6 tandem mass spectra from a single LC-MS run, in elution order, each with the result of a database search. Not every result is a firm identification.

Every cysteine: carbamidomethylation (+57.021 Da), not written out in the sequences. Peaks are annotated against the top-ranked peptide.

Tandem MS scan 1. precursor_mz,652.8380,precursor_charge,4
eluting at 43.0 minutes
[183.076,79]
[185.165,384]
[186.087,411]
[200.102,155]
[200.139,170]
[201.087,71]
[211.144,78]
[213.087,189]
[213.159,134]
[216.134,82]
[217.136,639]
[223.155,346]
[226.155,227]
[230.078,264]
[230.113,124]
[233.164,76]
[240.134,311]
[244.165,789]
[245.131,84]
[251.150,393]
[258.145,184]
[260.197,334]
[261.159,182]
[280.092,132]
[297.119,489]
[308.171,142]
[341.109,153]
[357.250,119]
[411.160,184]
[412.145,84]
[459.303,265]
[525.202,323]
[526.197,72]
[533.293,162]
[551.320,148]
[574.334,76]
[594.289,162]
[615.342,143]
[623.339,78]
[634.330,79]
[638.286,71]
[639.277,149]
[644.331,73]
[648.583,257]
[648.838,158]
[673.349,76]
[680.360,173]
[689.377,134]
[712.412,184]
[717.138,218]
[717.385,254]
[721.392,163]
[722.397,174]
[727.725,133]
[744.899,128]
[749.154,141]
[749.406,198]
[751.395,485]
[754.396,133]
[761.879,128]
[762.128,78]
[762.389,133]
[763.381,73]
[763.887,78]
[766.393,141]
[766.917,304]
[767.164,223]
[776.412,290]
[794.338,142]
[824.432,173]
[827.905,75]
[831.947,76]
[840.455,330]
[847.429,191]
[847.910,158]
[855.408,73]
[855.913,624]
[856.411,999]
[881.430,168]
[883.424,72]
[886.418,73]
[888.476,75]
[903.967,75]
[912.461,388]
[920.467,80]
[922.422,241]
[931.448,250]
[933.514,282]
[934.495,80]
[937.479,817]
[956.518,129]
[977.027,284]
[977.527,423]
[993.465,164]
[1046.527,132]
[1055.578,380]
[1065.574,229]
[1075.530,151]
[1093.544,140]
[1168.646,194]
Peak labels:
y2 +LK	260.197
y4 +QY	551.320
y5 +E	680.360
y6 +A	751.395
y7 +W	937.479
y8 +K	1065.574
y8(2+)	533.293
y12(2+)	776.412
y13(2+) +K	840.455
y15(2+) +SV	933.514
y16(2+) +S	977.027
y17(3+) +L	689.377
b2 +QG	186.087
b19(2+)	1093.544
y13-NH3(2+)	831.947
b3-NH3	297.119
b4-H2O	411.160
b4-NH3	412.145
b5-H2O	525.202
b6-H2O	638.286
b6-NH3	639.277
b14-H2O(2+)	763.381
parent-NH3(4+)	648.583
parent-NH3(4+) iso1	648.838
b14-H2O(2+) iso1	763.887
y16(2+) iso1	977.527
Peptide call: QGQDNLSSVKETQKKWAEQYLK (high, 99%)
Mods: none
Cleavages seen: 13 of 21
Protein's organism: Homo sapiens

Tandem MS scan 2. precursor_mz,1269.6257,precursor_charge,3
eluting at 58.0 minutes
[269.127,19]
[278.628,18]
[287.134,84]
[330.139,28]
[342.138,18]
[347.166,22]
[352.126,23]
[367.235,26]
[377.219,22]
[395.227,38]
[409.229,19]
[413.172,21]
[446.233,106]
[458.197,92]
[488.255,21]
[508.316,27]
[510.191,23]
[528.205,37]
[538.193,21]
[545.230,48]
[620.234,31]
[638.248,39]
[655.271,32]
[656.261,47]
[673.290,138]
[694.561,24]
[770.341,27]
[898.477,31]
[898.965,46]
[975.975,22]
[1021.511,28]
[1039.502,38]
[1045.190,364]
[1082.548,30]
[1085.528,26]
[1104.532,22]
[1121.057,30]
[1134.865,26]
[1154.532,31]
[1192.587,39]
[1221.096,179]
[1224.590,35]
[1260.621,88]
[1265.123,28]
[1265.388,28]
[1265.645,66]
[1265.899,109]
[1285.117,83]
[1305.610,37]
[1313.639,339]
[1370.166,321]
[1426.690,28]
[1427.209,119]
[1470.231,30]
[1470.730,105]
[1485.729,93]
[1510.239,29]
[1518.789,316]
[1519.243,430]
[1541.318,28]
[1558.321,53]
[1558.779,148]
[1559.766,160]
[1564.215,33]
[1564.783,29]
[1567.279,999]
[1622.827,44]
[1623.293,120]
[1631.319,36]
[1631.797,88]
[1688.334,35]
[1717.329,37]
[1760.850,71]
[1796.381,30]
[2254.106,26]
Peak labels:
y4	446.233
y12	1260.621
y15 +PGA	1485.729
y18(2+) +GPR	898.477
y24(2+)	1192.587
y25(2+) +G	1221.096
y26(2+) +Q	1285.117
y27(2+) +G	1313.639
y28(2+) +L	1370.166
y29(2+) +I	1426.690
y30(2+) +S	1470.231
y32(2+) +PP	1567.279
y33(2+) +Q	1631.319
y34(2+) +N	1688.334
b3 +SQA	287.134
b6 +SGN	545.230
b7 +Q	673.290
b8 +P	770.341
y31-NH3(2+)	1510.239
y32-NH3(2+)	1558.779
y33-NH3(2+)	1622.827
b3-H2O	269.127
b5-H2O	413.172
b6-NH3	528.205
b7-H2O	655.271
b7-NH3	656.261
ASGN internal	330.139
PPSI internal	395.227
y30(2+) iso1	1470.730
Peptide call: SQASGNQPPSILGQGGSAQNMGPRPGAPSQGLFGQPSSR isolated at M+1 (fairly high, 90%)
Mods: none
Cleavages seen: 16 of 38
Protein's organism: Homo sapiens

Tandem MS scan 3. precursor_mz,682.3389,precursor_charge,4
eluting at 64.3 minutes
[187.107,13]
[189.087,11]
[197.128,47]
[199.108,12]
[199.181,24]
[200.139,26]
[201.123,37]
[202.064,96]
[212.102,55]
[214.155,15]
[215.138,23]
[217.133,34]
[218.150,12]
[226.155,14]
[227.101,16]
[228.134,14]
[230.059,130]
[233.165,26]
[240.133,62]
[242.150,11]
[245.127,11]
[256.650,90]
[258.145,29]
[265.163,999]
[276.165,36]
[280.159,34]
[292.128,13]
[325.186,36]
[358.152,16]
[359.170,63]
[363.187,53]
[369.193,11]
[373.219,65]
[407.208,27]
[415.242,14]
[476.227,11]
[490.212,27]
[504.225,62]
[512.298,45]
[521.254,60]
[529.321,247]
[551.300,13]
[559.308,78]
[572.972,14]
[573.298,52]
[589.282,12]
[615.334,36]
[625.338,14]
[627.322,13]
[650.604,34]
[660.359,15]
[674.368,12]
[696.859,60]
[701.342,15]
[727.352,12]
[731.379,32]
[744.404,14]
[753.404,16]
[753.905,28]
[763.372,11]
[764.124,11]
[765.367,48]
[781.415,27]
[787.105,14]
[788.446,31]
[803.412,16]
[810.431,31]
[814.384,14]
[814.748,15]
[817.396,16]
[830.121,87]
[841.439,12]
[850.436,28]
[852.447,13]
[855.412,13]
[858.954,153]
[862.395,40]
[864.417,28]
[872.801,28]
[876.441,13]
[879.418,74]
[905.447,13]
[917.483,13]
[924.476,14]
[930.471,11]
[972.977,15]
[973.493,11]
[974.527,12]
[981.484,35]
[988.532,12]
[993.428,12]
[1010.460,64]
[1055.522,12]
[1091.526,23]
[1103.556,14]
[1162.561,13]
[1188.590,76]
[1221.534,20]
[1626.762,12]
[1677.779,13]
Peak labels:
y4	529.321
y4(2+)	265.163
y6 +SD	731.379
y8 +LE	973.493
y9(2+) +K	551.300
y10(2+) +Q	615.334
y11(2+) +Y	696.859
y12(2+) +L	753.404
y13(2+) +N	810.431
y14(2+) +P	858.954
y14(3+)	572.972
y15(2+) +M	924.476
y16(2+) +N	981.484
y18(2+) +PF	1103.556
b2 +KF	276.165
b3 +M	407.208
b4 +N	521.254
b6 +PF	765.367
b7 +N	879.418
b8 +M	1010.460
b10 +PN	1221.534
y3-NH3	415.242
y4-NH3	512.298
y4-NH3(2+)	256.650
y5-NH3	627.322
y12-H2O(2+)	744.404
y14-NH3(2+)	850.436
y16-NH3(2+)	972.977
b4-NH3	504.225
b7-NH3	862.395
b8-NH3	993.428
NL-CO internal	200.139
NP internal	212.102
PF-CO internal	217.133
NL internal	228.134
PF internal	245.127
YQ internal	292.128
PNL internal	325.186
NPF internal	359.170
FMNP internal	490.212
y12(2+) iso1	753.905
Peptide call: KFMNPFNMPNLYQKLESDPRTR (high, 99%)
Mods: none
Cleavages seen: 14 of 21
Protein's organism: Homo sapiens

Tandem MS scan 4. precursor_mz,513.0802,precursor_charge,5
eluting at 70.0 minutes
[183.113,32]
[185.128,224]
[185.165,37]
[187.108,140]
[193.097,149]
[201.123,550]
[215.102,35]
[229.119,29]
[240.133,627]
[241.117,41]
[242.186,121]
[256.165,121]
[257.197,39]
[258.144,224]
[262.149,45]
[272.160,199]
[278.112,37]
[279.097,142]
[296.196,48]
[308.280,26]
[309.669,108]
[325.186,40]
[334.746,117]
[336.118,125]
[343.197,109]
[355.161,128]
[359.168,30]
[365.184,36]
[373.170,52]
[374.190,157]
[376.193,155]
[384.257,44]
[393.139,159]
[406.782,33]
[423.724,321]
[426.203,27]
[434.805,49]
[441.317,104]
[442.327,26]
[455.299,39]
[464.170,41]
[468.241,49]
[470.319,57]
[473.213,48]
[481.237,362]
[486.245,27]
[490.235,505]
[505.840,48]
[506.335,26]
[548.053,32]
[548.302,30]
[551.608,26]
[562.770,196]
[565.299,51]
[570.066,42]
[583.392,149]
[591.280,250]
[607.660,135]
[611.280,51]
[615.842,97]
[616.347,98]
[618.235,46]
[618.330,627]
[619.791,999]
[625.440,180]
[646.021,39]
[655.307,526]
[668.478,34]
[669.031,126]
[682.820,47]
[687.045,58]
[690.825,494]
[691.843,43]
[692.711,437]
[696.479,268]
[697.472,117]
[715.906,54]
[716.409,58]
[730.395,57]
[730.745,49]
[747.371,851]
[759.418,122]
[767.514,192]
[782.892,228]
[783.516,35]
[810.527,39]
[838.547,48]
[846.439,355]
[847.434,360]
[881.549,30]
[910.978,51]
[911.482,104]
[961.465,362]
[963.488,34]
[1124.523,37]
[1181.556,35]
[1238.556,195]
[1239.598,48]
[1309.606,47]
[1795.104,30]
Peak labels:
y2 +SR	262.149
y3 +N	376.193
y4 +N	490.235
y5 +K	618.330
y5(2+)	309.669
y6 +E	747.371
y6(2+)	374.190
y7 +V	846.439
y7(2+)	423.724
y8 +D	961.465
y8(2+)	481.237
y9 +Y	1124.523
y9(2+)	562.770
y10 +G	1181.556
y10(2+)	591.280
y11(2+) +G	619.791
y12 +A	1309.606
y12(2+)	655.307
y13(2+) +A	690.825
y15(2+) +AL	782.892
y17(2+) +KK	910.978
y17(3+)	607.660
y19(3+) +AL	669.031
y20(3+) +A	692.711
y21(3+) +L	730.395
y22(3+) +S	759.418
b4	373.170
y3-NH3	359.168
y4-NH3	473.213
y6-H2O(2+)	365.184
y11-NH3(2+)	611.280
b4-H2O	355.161
b5-H2O	468.241
a3	258.144
LS-H2O internal	183.113
LA internal	185.128
DV-CO internal	187.108
LS internal	201.123
DV internal	215.102
VE internal	229.119
LK internal	242.186
LAA internal	256.165
KK internal	257.197
SLA internal	272.160
GGY internal	278.112
YD internal	279.097
GYD internal	336.118
SLAA internal	343.197
AALK internal	384.257
GGYD internal	393.139
ALKK internal	441.317
y17(2+) iso1	911.482
Peptide call: N(deam)GLSLAALKKALAAGGYDVEKNNSR (high, 99%)
Mods: deamidation on N1
Cleavages seen: 18 of 24
Protein's organism: Homo sapiens

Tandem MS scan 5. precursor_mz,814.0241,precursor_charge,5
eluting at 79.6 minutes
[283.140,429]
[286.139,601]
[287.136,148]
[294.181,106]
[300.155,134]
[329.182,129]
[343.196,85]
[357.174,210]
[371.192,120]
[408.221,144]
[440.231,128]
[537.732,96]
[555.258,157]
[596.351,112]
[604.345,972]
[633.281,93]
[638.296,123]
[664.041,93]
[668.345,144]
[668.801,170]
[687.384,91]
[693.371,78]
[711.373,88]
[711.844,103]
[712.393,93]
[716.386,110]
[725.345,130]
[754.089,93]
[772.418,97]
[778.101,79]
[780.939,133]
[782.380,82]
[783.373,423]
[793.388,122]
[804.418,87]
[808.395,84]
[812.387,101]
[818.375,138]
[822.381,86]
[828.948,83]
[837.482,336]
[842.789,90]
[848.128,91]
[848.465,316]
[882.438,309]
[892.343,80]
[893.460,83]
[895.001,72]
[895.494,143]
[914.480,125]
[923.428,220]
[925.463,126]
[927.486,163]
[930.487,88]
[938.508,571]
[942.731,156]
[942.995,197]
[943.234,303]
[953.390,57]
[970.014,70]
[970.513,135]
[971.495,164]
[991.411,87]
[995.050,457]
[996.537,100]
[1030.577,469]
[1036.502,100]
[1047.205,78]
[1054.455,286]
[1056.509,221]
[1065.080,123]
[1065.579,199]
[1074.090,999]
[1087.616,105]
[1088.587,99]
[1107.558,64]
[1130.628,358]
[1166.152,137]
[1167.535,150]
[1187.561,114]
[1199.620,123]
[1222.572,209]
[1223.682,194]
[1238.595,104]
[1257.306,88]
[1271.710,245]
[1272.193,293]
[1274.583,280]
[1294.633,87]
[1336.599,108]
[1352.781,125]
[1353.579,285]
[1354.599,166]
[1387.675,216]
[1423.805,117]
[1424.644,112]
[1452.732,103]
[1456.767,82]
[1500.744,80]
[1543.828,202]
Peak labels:
y2 +FK	294.181
y3 +N	408.221
y5 +PV	604.345
y9	1087.616
y11 +HK	1352.781
y12 +A	1423.805
y13(2+) +H	780.939
y14(2+) +L	837.482
y15(2+) +D	895.001
y16(2+) +S	938.508
y17(2+) +L	995.050
y18(2+) +A	1030.577
y18(3+)	687.384
y19(2+) +S	1074.090
y19(3+)	716.386
y20(2+) +L	1130.628
y20(3+)	754.089
y21(2+) +A	1166.152
y23(2+) +PN	1271.710
y23(3+)	848.128
y28(3+)	1047.205
b3 +VAD	286.139
b4 +A	357.174
y13-NH3	1543.828
y13-NH3(2+)	772.418
y19-H2O(2+)	1065.080
y19-NH3(2+)	1065.579
b24-H2O(2+)	1187.561
a4	329.182
PNA internal	283.140
TNA internal	287.136
DAL internal	300.155
ALSA internal	343.196
ADAL internal	371.192
y23(3+) iso1	848.465
Peptide call: VADALTNAVAHVDDMPNALSALSDLHAHKLRVDPVNFK isolated at M+1 (low, 45%); alternatively VADALTNAVAHVDDMPN(deam)ALSALSDLHAHKLRVDPVNFK (very low, 35%); alternatively VADALTN(deam)AVAHVDDMPNALSALSDLHAHKLRVDPVNFK (very low, 5%)
Protein's organism: Homo sapiens

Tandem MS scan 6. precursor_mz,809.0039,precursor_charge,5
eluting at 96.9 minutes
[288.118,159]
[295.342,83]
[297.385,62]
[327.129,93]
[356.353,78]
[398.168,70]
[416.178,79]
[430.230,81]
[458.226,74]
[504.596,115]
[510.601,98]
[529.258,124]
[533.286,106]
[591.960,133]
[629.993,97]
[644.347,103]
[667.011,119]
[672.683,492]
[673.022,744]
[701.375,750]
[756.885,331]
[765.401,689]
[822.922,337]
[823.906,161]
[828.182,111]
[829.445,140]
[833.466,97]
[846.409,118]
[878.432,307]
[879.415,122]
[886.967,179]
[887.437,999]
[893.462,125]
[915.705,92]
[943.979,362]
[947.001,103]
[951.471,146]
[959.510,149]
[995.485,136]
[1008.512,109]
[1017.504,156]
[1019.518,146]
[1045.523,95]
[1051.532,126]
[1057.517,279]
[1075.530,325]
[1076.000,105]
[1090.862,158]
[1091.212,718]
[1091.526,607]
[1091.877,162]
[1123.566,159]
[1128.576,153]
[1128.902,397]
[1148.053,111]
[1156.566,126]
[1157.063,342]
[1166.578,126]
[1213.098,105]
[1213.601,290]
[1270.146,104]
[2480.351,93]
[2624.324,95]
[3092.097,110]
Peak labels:
y10(2+)	644.347
y12(2+) +GG	701.375
y13(2+) +Q	765.401
y13(3+)	510.601
y14(2+) +D	822.922
y15(2+) +E	887.437
y15(3+)	591.960
y16(2+) +I	943.979
y17(2+) +F	1017.504
y19(2+) +YD	1156.566
y20(2+) +I	1213.098
y28(3+)	1090.862
y29(3+) +L	1128.576
b5	458.226
b6 +A	529.258
b11	1057.517
y13-NH3(2+)	756.885
y15-H2O(2+)	878.432
y17-H2O(2+)	1008.512
y19-NH3(2+)	1148.053
b19-NH3(2+)	995.485
a5	430.230
SEA internal	288.118
SEAQ internal	416.178
y29(3+) iso1	1128.902
y19(2+) iso1	1157.063
y20(2+) iso1	1213.601
Peptide call: AGISEAQLTDAETSKLIYDFIEDQGGLEAVRQEMRR isolated at M+1 (fairly high, 90%)
Mods: none
Cleavages seen: 14 of 35
Protein's organism: Homo sapiens

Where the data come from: The sample was obtained from Homo sapiens. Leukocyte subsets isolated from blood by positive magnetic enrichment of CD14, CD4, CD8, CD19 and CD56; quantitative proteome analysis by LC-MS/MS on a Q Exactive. Conditions of this sample: clinical group: rheumatoid arthritis; material: CD14+ monocytes; method: LC-MS/MS Q Exactive. The sample was digested using trypsin. The method of fragmentation was HCD.